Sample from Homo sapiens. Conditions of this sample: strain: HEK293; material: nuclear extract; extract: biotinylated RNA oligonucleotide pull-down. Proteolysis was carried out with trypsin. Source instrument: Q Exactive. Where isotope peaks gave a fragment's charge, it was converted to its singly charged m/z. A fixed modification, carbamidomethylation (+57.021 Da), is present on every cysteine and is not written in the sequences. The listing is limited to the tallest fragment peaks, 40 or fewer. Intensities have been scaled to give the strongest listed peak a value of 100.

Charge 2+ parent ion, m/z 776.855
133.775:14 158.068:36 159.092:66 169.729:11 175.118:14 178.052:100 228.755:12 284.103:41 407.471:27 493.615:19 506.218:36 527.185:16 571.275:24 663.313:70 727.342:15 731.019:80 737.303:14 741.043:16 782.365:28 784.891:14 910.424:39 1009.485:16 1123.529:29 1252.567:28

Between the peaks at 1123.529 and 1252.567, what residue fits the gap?
Spacing 129.038 -> glutamate (E), residue mass 129.043.

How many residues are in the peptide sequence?
Residue count: 12.

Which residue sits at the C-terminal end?
Arginine (R).

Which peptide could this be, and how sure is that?
WNENVQYLSEDR (very strong)

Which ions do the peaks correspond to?
m/z 159.092: immonium W
m/z 284.103: b2-NH3
m/z 910.424: y7
m/z 506.218: y4
m/z 1123.529: y9
m/z 782.365: y6
m/z 1252.567: y10
m/z 527.185: b4-NH3
m/z 1009.485: y8
m/z 175.118: y1

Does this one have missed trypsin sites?
Count: 0.

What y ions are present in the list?
y1, y4, y6, y7, y8, y9 and y10.

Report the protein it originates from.
Origin recognition complex subunit 4 (ORC4, O43929), residues 249 to 260.

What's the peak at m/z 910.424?
The peak at m/z 910.424 is the ion y7, which here means the last 7 residues (QYLSEDR), charge 1+.